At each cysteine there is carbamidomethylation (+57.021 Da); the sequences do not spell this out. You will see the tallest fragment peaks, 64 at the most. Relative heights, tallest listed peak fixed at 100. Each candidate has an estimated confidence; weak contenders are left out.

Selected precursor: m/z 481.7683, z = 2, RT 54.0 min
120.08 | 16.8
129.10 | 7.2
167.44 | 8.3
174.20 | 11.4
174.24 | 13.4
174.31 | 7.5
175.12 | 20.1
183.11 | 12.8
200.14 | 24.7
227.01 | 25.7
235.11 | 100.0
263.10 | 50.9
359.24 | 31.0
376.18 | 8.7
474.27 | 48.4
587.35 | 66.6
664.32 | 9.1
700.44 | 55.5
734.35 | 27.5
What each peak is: a2 = 235.11, y5 = 587.35, y6 = 700.44, b2 = 263.10, y4 = 474.27, y3 = 359.24, y1 = 175.12, F immonium = 120.08, b3 = 376.18
Likeliest peptide: DFLLDIAR
Estimated confidence: 99%
Mods: none | Chemical formula: C44H71N11O13 | Theoretical neutral mass: 961.5233 Da | Intensity explained: 73% | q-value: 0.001 | Measured neutral mass: 961.522 Da | Residues whose order the peaks leave open: D1-F2, I6-A7

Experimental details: Taxonomy: Homo sapiens. The study examines how POLD1 promotes bladder cancer by stabilizing MYC. Immunoprecipitation-mass spectrometry of Flag-POLD1 against Flag-Vector in 293T cells was used to find POLD1-interacting E3 ubiquitin ligases, identifying FBXW7. Experimental condition: strain: HEK 293T; material: cells; extract: anti-Flag immunoprecipitate. For digestion, trypsin was used. Run on Orbitrap Exploris 480, fragmented with HCD.